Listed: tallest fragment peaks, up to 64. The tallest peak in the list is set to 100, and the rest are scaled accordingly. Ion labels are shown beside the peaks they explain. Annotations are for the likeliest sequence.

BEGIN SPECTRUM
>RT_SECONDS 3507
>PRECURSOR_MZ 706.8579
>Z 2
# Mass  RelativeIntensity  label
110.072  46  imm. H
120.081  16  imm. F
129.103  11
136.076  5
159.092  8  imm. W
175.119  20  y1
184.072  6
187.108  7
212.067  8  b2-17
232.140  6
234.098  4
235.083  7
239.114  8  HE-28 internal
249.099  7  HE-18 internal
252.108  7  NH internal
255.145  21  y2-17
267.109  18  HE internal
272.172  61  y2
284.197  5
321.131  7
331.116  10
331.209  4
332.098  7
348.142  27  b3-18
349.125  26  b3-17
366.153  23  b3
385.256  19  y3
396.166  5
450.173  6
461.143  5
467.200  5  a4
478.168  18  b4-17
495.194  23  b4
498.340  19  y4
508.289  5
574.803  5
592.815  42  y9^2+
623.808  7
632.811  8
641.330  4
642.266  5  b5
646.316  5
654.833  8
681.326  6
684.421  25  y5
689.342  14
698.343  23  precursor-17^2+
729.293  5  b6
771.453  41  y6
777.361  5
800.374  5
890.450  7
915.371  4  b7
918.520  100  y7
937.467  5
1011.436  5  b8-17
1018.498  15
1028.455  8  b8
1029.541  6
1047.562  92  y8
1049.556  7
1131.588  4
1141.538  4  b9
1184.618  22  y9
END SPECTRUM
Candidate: NNHEFSWLIPR (near certain)
Modified residues: none | Calculated monoisotopic mass: 1411.6997 Da | Precursor mass error: +1.1 ppm | Protein match: Carboxylesterase 3 (CES3, Q6UWW8) | Taxon: Homo sapiens

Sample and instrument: The biological source of the sample is Homo sapiens. The fragments were produced by HCD.